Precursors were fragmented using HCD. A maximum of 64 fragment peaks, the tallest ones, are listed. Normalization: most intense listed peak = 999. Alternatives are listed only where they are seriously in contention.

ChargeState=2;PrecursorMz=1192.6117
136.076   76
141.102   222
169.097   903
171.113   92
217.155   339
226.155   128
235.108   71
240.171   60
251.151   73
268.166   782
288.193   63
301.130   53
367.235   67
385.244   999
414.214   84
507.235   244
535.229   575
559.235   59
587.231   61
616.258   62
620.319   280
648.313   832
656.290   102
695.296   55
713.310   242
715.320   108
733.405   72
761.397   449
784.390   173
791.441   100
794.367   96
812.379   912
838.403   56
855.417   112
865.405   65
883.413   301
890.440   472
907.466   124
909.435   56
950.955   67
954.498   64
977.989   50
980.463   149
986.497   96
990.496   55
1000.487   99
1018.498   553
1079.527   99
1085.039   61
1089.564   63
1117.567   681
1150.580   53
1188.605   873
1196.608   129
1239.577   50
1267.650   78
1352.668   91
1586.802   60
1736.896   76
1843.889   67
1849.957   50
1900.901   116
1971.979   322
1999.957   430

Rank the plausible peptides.
AYYHLLEQVAPKGDEEGVPAVV, 99%

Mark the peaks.
* 136.08 = imm Y
* 141.10 = internal AP-28
* 169.10 = internal AP
* 171.11 = internal VA
* 217.16 = y2
* 226.16 = internal PK
* 235.11 = b2
* 251.15 = internal HL
* 268.17 = internal VAP
* 288.19 = y3
* 301.13 = internal YH
* 367.24 = y4-18
* 385.24 = y4
* 414.21 = internal YHL
* 507.24 = a4
* 535.23 = b4
* 620.32 = a5
* 648.31 = b5
* 656.29 = internal PKGDEE
* 733.41 = a6
* 761.40 = b6
* 890.44 = b7
* 950.96 = b17(2+)
* 1000.49 = b18(2+)
* 1018.50 = b8
* 1117.57 = b9
* 1188.61 = b10
* 1196.61 = y12
* 1267.65 = y13
* 1736.90 = y17
* 1843.89 = b16
* 1900.90 = b17

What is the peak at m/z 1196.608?
m/z 1196.608 is labelled y12, which refers to the last 12 residues (PKGDEEGVPAVV), charge 1+.

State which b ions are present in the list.
b2, b4, b5, b6, b7, b8, b9, b10, b16, b17 and b18.

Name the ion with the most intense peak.
m/z 385.244 is identified as y4, representing the last 4 residues (PAVV), charge 1+.

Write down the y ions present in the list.
y2, y3, y4, y12, y13 and y17.